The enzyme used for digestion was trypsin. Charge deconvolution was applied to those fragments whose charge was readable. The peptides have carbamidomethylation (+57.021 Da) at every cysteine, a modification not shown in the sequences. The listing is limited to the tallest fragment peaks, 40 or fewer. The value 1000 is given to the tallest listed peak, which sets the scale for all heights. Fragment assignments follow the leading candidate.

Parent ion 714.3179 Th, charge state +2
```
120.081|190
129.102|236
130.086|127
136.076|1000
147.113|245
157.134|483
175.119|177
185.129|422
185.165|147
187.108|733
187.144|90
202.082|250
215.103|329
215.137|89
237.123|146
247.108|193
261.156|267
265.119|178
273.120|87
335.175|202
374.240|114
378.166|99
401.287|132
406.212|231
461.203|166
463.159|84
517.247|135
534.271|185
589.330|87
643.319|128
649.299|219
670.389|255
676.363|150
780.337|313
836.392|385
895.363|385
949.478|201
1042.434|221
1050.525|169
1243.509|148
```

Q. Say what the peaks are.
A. y1 (147.11), y3 (335.18), y4 (406.21), y5 (534.27), y6 (649.30), y7 (780.34), y8 (895.36), y9 (1042.43), y11 (1243.51), b2 (185.13), y1-H2O (129.10), y1-NH3 (130.09), y5-NH3 (517.25), a2 (157.13), internal ASN (273.12), immonium F (120.08)

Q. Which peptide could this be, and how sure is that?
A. IASNFDMDQAGMK (0.99)

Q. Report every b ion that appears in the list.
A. b2.

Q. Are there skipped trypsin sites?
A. Zero missed sites.